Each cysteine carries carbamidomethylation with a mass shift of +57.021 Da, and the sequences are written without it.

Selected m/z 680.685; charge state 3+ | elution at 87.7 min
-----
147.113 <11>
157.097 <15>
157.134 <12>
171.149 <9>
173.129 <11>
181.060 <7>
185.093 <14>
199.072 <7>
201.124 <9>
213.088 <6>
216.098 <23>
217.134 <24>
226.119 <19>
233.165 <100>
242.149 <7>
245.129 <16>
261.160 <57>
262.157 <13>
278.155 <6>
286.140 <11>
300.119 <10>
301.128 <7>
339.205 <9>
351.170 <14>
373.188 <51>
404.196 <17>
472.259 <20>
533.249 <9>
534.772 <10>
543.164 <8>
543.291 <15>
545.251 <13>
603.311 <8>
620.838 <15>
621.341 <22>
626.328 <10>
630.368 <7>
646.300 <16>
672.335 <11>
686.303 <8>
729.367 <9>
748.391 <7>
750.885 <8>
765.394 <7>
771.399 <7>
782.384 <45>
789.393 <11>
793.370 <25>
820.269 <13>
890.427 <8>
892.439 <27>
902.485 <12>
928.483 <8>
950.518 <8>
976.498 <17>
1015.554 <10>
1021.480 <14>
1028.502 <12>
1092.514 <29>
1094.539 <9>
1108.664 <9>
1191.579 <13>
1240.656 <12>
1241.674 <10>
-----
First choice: SPDTGLDLPQ[+0.9840]LLYHVENK
Match confidence: 60%
Other possibilities: SPDTGLDLPQLLYHVENK selected as M+1 35%
Deamidation and a 13C precursor both add about 1 Da.
From protein: Inositol polyphosphate 1-phosphatase (Inpp1, P49442); Taxon: Mus musculus
Ion assignments for the first candidate:
- y1, 147.113
- y2, 261.160
- y5, 626.328
- y6, 789.393
- y7, 902.485
- y8, 1015.554
- y10, 1241.674
- y10^2, 621.341
- y16^2, 928.483
- b2, 185.093
- b3, 300.119
- b7, 686.303
- b16^2, 890.427
- a2, 157.097
- internal GLD, 286.140
Looks chimeric with: FLSQPFQVAEVFTGHM[+15.9949]GK, charge 3, m/z 680.34; its peaks: y3 351.170, y5 545.251, y6 646.300, y7 793.370, y8 892.439, y9 1021.480, y10 1092.514

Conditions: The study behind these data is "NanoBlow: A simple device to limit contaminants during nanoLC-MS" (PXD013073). Sampled organism(s): Mus musculus. Conditions of this sample: material: brain tryptic digest; dose: 100 ng peptide injected. The digestion used trypsin. Acquired on Q Exactive with HCD.